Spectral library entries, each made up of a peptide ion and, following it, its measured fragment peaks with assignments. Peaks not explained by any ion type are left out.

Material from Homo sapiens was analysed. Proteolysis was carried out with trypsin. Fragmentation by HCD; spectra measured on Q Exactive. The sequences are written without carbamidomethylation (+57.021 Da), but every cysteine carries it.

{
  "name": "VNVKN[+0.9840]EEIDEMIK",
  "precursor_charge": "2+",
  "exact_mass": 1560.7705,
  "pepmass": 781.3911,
  "ms2": [[104.053,11,"imm(M)"],[129.102,60,"y1-H2O"],[130.086,14,"y1-NH3"],[147.112,32,"y1"],[186.123,13,"a2"],[197.092,13,"b2-NH3"],[214.118,100,"b2"],[228.170,13,"VK internal"],[245.076,7,"N[+0.9840]E internal"],[260.196,18,"y2"],[313.186,14,"b3"],[391.236,13,"y3"],[520.278,22,"y4"],[521.756,7,"b9^2"],[556.307,9,"b5"],[625.300,31,"y10^2"],[635.304,14,"y5"],[674.834,18,"y11^2"],[685.350,5,"b6"],[731.855,16,"y12^2"],[748.388,12,"y6"],[814.393,8,"b7"],[877.431,14,"y7"],[927.476,7,"b8"],[1006.473,24,"y8"],[1042.499,13,"b9"],[1103.490,9,"y9-H2O"],[1121.498,80,"y9"],[1171.544,17,"b10"],[1249.593,46,"y10"],[1302.581,13,"b11"],[1348.663,14,"y11"]]
}
Match confidence: 99%

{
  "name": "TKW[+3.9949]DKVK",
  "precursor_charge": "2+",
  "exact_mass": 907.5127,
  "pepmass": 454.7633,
  "ms2": [[129.102,100,"y1-H2O"],[130.086,11,"y1-NH3"],[147.112,14,"y1"],[212.139,9,"b2-H2O"],[230.150,9,"b2"],[246.181,6,"y2"],[268.128,3,"b4^2"],[323.170,8,"b5-H2O^2"],[374.275,6,"y3"],[404.237,7,"y6^2"],[434.202,3,"KW[+3.9949]D internal"],[445.757,3,"p-H2O^2"],[489.301,7,"y4"],[533.269,10,"W[+3.9949]DKV internal"],[661.363,3,"y5-H2O"],[662.348,14,"y5-NH3"],[663.343,6,"b5"],[679.375,32,"y5"],[744.400,3,"b6-H2O"],[762.410,3,"b6"]]
}
Match confidence: 90%

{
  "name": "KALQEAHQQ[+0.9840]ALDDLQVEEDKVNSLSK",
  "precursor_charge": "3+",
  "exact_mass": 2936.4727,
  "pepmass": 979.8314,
  "ms2": [[129.102,32,"y1-H2O"],[234.145,37,"y2"],[434.260,18,"y4"],[518.264,20,"b9^2"],[548.303,24,"y5"],[553.783,38,"b10^2"],[610.325,19,"b11^2"],[641.360,15,"b6"],[647.370,17,"y6"],[667.838,26,"b12^2"],[725.351,100,"b13^2"],[775.464,21,"y7"],[778.419,29,"b7"],[781.894,52,"b14^2"],[837.414,15,"b15-NH3^2"],[845.923,74,"b15^2"],[890.493,22,"y8"],[895.458,30,"b16^2"],[906.477,18,"b8"],[973.825,17,"p-H2O^3"],[974.158,40,"p-NH3^3"],[1019.535,30,"y9"],[1035.521,15,"b9"],[1148.576,69,"y10"],[1149.061,16,"y20^2"],[1149.571,79,"y10+i"],[1247.646,57,"y11"],[1358.682,18,"y12-NH3"],[1375.706,18,"y12"],[1376.702,20,"y12+i"],[1449.700,20,"b13"],[1562.786,17,"b14"]]
}
Match confidence: 90%
Next best: KALQEAHQ[+0.9840]QALDDLQVEEDKVNSLSK [5%]

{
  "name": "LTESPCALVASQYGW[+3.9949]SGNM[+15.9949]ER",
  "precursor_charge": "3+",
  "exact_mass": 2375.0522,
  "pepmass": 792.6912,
  "ms2": [[101.071,21,"imm(Q)"],[136.075,81,"imm(Y)"],[175.118,24,"y1"],[187.144,21,"a2"],[197.128,28,"b2-H2O"],[215.139,27,"b2"],[216.098,27,"SQ internal"],[258.090,15,"PC internal"],[326.170,15,"b3-H2O"],[329.127,24,"PCA internal"],[442.211,31,"PCAL internal"],[541.279,21,"PCALV internal"],[558.260,19,"y5-CH4SO"],[622.260,46,"y5"],[645.293,33,"y6-CH4SO"],[709.291,75,"y6"],[741.320,15,"b7-H2O"],[759.331,27,"b7"],[835.366,16,"y7-CH4SO"],[854.405,22,"b8-H2O"],[872.414,40,"b8"],[892.387,68,"y8-CH4SO"],[899.363,29,"y7"],[953.475,13,"b9-H2O"],[956.386,100,"y8"],[971.483,18,"b9"],[1055.450,39,"y9-CH4SO"],[1119.449,65,"y9"],[1334.539,18,"y11"],[1405.580,19,"y12"]]
}
Match confidence: 90%